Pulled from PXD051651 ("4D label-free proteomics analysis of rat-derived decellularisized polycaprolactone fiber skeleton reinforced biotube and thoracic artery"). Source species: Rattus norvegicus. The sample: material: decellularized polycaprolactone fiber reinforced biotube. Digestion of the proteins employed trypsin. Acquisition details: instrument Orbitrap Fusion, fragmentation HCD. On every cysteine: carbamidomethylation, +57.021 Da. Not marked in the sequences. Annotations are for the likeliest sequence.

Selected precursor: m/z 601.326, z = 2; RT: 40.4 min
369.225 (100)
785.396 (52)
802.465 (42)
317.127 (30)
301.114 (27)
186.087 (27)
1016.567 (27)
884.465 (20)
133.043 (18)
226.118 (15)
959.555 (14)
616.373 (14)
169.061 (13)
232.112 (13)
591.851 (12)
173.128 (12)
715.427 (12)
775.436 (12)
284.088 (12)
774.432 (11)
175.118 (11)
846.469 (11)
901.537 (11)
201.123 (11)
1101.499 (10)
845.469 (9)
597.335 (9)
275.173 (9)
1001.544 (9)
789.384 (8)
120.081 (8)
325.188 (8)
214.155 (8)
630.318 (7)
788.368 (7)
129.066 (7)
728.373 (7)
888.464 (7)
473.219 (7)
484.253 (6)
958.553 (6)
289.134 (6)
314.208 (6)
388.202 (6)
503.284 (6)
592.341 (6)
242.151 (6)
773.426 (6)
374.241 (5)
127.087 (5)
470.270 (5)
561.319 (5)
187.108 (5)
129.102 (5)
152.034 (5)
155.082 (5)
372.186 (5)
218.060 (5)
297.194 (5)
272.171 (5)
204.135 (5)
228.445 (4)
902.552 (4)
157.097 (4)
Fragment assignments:
- y8, 802.47
- b3, 301.11
- b2, 186.09
- y10, 1016.57
- y6, 616.37
- b2-17, 169.06
- b3-17, 284.09
- y9, 901.54
- y3, 275.17
- y5, 503.28
- y4, 374.24
- y2-17, 187.11
- y1-18, 129.10
- y2, 204.14
Match: GQDVSVLEVAGK
Estimated probability: 0.99
Calculated mass: 1200.6350 Da | Intensity explained: 27% | Protein: Myomesin 2 (Myom2, A0A8I6AC90) | Protein's organism: Rattus norvegicus